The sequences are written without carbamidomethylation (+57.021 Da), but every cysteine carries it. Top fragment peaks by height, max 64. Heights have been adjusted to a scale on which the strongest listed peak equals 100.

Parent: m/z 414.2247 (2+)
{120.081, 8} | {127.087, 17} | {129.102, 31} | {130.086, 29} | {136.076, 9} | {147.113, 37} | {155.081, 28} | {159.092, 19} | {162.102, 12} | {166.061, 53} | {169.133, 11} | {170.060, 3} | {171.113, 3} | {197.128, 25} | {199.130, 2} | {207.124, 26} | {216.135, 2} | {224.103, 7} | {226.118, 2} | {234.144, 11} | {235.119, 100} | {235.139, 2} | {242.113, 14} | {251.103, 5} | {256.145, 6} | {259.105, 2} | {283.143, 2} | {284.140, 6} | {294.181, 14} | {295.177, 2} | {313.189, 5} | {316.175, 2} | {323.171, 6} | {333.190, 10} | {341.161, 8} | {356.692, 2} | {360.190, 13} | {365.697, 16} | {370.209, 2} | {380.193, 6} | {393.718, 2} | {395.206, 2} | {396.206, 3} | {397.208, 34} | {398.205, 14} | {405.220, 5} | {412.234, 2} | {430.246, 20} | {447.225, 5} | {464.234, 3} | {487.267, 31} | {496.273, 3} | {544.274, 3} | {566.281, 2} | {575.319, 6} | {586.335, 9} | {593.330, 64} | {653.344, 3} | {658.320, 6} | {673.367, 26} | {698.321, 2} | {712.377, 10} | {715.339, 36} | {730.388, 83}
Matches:
* PGSVGPWK - almost certain
Chemical formula: C39H58N10O10 | Calculated monoisotopic mass: 826.4337 Da | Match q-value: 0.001 | Protein match: Beta-crystallin A3 (CRYBA1, P11843) | Residues: 25-32 | Taxon: Bos taurus | Stretches of unproven order: none
Identified fragments: 127.087: a(2) | 129.102: y(1)-H2O | 130.086: y(1)-NH3 | 147.113: y(1) | 155.081: b(2) | 159.092: W immonium | 224.103: b(3)-H2O | 242.113: b(3) | 256.145: PW-CO internal | 284.140: PW internal | 323.171: b(4)-H2O | 333.190: y(2) | 341.161: GPW internal | 356.692: y(7)-H2O^2+ | 365.697: y(7)^2+ | 370.209: a(5) | 380.193: b(5)-H2O | 398.205: b(5) | 405.220: precursor-H2O^2+ | 412.234: y(3)-H2O | 430.246: y(3) | 487.267: y(4) | 586.335: y(5) | 673.367: y(6) | 712.377: y(7)-H2O | 730.388: y(7)

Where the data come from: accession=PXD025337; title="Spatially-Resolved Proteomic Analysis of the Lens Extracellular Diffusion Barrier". Species sampled: Bos taurus. Sample conditions: material: lens cortex (laser capture microdissected). enzyme=trypsin. Instrument: Q Exactive Plus (fragmentation by HCD).